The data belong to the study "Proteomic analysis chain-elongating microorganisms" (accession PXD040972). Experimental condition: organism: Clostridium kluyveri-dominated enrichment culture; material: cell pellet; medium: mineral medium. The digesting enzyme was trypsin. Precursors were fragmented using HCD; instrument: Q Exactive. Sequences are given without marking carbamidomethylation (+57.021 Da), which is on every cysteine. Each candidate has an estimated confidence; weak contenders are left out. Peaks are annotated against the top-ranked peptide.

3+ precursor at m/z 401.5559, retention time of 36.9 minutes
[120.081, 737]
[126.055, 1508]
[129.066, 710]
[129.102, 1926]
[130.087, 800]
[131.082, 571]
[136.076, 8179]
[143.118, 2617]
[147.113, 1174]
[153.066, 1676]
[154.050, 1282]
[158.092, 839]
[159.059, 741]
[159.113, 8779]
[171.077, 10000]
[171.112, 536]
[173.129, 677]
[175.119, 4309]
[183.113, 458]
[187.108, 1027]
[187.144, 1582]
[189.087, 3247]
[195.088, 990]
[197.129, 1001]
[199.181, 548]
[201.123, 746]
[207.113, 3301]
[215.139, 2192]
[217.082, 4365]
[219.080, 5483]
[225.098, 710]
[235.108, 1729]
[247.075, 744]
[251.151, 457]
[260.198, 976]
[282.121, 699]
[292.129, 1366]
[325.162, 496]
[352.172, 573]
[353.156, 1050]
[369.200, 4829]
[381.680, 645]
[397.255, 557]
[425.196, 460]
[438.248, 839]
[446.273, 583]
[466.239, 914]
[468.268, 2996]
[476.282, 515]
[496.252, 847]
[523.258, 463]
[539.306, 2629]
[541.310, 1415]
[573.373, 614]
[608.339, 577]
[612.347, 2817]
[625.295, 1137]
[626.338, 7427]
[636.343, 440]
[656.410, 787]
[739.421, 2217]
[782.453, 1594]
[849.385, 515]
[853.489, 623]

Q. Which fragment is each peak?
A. y1+ (147.113), y2+ (260.198), y3+ (397.255), y5+ (541.310), y6+ (612.347), y8+ (782.453), y9+ (853.489), b2+ (187.108), y1-H2O+ (129.102), y1-NH3+ (130.087), a2+ (159.113), int GSH (282.121), int YAG (292.129), int AGSH (353.156), imm(Y) (136.076)

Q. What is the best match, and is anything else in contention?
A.
#1 SVYAGIAGSHIK [firm]

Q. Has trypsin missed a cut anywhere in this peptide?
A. None present.

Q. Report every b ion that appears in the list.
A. b2.

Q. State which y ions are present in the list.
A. y1, y2, y3, y5, y6, y8 and y9.

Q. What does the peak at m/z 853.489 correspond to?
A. At m/z 853.489: y9+, corresponding to the last 9 residues (AGIAGSHIK), charge 1+.